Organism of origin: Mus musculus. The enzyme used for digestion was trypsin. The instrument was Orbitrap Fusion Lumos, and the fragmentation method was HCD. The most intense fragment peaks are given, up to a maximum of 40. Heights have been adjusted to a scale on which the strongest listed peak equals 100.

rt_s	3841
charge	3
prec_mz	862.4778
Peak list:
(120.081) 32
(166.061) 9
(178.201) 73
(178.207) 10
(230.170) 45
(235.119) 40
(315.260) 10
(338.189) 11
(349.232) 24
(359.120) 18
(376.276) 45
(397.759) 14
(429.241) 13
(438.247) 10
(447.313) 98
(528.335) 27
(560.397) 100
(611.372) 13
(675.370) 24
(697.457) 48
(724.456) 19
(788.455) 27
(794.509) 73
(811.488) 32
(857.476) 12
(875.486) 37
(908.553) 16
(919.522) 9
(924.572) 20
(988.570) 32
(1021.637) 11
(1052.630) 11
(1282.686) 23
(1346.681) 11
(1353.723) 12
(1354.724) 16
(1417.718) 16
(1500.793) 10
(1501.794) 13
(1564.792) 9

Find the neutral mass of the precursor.
Neutral mass = 3 × (m/z − 1.00728) = 2584.412 Da.

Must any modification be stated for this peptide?
Yes, specifically a TMT 6/10/11-plex tag on the N-terminus, oxidation on M4 and a TMT 6/10/11-plex tag on K19.

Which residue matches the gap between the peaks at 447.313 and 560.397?
The gap equals 113.084 and corresponds to leucine or isoleucine (L/I), which has a residue mass of 113.084.

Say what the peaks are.
376.276 y(1)
447.313 y(2)
560.397 y(3)
697.457 y(4)
349.232 y(4)++
794.509 y(5)
397.759 y(5)++
908.553 y(6)
1021.637 y(7)
528.335 b(3)
675.370 b(4)
788.455 b(5)
875.486 b(6)
988.570 b(7)
1346.681 b(10)
1417.718 b(11)
1564.792 b(12)
611.372 b(4)-CH4SO
724.456 b(5)-CH4SO
811.488 b(6)-CH4SO
857.476 b(6)-H2O
924.572 b(7)-CH4SO
1052.630 b(8)-CH4SO
1282.686 b(10)-CH4SO
1353.723 b(11)-CH4SO
1500.793 b(12)-CH4SO
315.260 a(1)
235.119 int. PH
359.120 int. QDD
120.081 Imm-F
230.170 whole tag
1354.724 b(11)-CH4SO isotope
1501.794 b(12)-CH4SO isotope

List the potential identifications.
[TMT6plex]-LGQM[Oxidation]LSIQDDAFINPHLAK[TMT6plex] - 99%

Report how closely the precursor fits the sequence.
The expected m/z is 862.4769, making the error +1.0 ppm.

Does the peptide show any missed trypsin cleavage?
It has none.

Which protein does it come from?
Atypical kinase COQ8A, mitochondrial (Coq8a, Q60936), residues 274 to 292.

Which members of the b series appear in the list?
b3, b4, b5, b6, b7, b10, b11 and b12.